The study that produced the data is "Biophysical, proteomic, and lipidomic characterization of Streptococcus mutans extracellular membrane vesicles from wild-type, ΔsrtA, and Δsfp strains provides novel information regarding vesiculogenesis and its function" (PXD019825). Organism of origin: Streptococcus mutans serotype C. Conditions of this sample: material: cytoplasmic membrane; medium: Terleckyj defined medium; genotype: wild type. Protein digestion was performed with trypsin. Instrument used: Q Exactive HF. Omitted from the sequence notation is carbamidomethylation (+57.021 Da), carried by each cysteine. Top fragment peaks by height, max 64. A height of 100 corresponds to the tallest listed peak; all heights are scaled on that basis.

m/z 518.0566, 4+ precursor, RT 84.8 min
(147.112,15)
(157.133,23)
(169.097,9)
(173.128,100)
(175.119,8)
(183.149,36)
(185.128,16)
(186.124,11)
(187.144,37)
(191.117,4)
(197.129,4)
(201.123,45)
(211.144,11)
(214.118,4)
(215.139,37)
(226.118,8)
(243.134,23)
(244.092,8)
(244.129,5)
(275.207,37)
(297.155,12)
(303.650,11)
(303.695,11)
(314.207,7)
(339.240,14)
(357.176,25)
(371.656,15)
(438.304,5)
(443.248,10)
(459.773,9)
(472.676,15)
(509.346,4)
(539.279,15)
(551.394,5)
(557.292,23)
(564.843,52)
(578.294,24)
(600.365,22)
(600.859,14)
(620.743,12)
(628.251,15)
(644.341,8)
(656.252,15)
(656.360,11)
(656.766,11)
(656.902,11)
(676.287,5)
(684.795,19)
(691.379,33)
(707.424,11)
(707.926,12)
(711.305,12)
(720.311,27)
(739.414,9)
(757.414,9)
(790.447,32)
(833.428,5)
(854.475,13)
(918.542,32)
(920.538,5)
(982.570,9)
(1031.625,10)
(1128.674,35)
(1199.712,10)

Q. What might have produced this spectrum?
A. TVLENVTLAPIKVLGMDKK [firm, 99%]

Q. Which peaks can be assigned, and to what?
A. 173.128 [a2] | 564.843 [y10++] | 201.123 [b2] | 187.144 [int TL-CO] | 275.207 [y2] | 215.139 [int TL] | 183.149 [int PI-CO] | 1128.674 [y10] | 691.379 [y6] | 918.542 [y8] | 790.447 [y7] | 357.176 [int LEN] | 578.294 [y5] | 157.133 [int LA-CO] | 243.134 [int LE] | 557.292 [b5] | 600.365 [y11++] | 185.128 [int LA] | 147.112 [y1] | 539.279 [b5-H2O] | 339.240 [int PIK] | 707.926 [y13++ isotope] | 707.424 [y13++] | 211.144 [int PI] | 656.902 [y12++] | 186.124 [int NV-CO] | 656.360 [b6] | 1199.712 [y11] | 443.248 [b4] | 1031.625 [y9] | 757.414 [b7] | 169.097 [int AP] | 459.773 [y8++] | 244.092 [int EN] | 314.207 [b3] | 438.304 [int PIKV] | 551.394 [int PIKVL] | 244.129 [int DK] | 214.118 [int NV] | 197.129 [int TL-H2O]

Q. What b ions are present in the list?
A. b2, b3, b4, b5, b6 and b7.